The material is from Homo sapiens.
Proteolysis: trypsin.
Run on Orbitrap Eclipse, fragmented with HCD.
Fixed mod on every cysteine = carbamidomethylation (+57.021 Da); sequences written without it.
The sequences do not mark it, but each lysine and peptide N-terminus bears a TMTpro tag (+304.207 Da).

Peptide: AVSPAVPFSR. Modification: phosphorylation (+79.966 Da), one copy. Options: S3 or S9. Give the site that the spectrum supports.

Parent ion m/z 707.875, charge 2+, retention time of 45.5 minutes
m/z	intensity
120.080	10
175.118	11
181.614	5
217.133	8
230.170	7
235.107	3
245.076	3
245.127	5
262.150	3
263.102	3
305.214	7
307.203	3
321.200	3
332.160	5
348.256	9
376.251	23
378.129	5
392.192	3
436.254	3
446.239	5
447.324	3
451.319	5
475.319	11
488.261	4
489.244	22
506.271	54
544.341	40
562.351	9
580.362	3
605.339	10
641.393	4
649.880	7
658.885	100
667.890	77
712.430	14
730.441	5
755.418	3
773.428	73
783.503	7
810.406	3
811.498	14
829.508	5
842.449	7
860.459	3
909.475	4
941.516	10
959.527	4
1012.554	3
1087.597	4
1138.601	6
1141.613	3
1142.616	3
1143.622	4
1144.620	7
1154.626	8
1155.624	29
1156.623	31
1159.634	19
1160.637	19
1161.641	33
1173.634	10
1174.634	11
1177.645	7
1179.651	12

The peptide is AVS(ph)PAVPFSR, with the modification on S3. Ion evidence (y4 at 506.271, y5 at 605.339 and y7 at 773.428) fits S3, not S9.

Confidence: confident
Peak annotations:
  658.885 parent-98^2+
  773.428 y7
  506.271 y4
  544.341 b3-98
  376.251 b1
  489.244 y4-17
  811.498 b6-98
  712.430 b5-98
  175.118 y1
  475.319 b2
  120.080 immonium F
  605.339 y5
  941.516 y9-98
  348.256 a1
  305.214 whole tag
  842.449 y8-98
  245.127 y2-17
  332.160 internal PFS
  488.261 y4-18
  641.393 b4-98
  909.475 b6
  810.406 b5
  235.107 internal FS
  262.150 y2
  755.418 y7-18
  447.324 a2
  392.192 y3-17